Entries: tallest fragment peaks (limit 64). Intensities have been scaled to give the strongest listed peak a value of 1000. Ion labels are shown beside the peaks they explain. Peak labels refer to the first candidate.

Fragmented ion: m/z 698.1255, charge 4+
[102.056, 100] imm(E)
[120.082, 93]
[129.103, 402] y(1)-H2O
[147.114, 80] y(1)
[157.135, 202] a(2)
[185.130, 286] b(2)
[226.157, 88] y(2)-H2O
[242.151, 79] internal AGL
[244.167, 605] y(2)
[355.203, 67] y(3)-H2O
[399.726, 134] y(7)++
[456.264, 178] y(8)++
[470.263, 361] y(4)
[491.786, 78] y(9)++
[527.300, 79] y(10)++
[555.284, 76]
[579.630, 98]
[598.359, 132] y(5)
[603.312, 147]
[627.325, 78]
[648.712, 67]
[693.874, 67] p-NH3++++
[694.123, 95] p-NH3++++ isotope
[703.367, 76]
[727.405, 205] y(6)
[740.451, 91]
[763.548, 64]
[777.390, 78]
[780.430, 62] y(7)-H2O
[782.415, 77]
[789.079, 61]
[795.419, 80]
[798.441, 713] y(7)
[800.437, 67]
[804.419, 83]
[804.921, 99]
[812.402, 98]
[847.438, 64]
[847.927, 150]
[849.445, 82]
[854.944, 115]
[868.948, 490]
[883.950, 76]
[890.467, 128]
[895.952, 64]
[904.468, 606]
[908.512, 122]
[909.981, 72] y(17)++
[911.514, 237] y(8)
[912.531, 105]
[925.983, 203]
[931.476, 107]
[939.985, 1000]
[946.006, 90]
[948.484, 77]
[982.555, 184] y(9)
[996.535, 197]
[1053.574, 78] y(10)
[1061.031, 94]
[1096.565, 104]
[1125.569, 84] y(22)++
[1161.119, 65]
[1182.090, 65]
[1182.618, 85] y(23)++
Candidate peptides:
#1 IALQNSSSVAGLLLTTEAAIAEKPEPK and a calcium ion in place of two protons (+37.947 Da), position not fixed by the fragments (90%)
Protein: Chaperonin GroEL (groL, A0A4V0YRB5); Measured neutral mass: 2788.473 Da

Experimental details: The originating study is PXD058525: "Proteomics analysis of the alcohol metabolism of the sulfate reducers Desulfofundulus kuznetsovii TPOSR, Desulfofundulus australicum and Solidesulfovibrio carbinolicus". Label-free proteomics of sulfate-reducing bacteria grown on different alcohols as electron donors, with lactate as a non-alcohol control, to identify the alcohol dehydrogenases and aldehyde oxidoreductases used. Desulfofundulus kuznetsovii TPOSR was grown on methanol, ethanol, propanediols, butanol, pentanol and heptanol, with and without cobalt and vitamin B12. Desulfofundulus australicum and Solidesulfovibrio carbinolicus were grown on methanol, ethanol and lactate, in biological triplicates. Protease used: trypsin. The instrument in this experiment was Orbitrap Exploris 480; ions were fragmented by HCD.